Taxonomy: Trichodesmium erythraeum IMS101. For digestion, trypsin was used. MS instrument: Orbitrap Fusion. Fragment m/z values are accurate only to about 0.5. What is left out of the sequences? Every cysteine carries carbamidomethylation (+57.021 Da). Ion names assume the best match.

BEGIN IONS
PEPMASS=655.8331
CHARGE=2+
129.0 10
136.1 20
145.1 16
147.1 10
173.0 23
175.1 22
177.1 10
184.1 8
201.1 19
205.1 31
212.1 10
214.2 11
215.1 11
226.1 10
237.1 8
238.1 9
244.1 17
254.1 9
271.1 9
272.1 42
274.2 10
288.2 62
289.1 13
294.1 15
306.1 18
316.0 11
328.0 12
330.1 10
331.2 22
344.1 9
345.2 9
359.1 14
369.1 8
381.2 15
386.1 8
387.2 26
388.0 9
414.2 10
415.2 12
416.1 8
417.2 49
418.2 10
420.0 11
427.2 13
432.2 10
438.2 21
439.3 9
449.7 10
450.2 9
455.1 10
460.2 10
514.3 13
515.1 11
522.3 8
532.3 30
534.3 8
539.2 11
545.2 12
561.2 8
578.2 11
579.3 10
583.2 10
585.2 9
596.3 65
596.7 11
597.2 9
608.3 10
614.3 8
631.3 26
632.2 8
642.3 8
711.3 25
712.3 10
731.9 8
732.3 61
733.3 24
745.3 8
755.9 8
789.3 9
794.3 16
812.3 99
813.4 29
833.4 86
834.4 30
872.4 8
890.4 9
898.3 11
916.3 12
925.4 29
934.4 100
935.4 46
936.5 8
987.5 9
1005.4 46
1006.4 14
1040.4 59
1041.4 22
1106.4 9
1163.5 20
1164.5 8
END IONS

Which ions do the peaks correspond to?
175.1: y1 +R, 288.2: y2 +L, 417.2: y3 +E, 532.3: y4 +D, 631.3: y5 +V, 732.3: y6 +T, 833.4: y7 +T, 934.4: y8 +T, 1005.4: y9 +A, 1106.4: y10 +T, 1163.5: y11 +G, 205.1: b2 +FG, 306.1: b3 +T, 614.3: y5-17, 987.5: y9-18, 359.1: b4-18, 460.2: b5-18, 561.2: b6-18, 177.1: a2, 450.2: a5, 418.2: y3 M+1, 632.2: y5 M+1, 733.3: y6 M+1, 834.4: y7 M+1, 935.4: y8 M+1, 1006.4: y9 M+1, 1164.5: y11 M+1

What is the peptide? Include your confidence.
FGTATTTVDELR
Assignment confidence: almost certain, 99%
Could also be: none close

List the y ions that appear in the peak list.
y1, y2, y3, y4, y5, y6, y7, y8, y9, y10 and y11.

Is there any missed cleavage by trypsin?
The peptide contains none.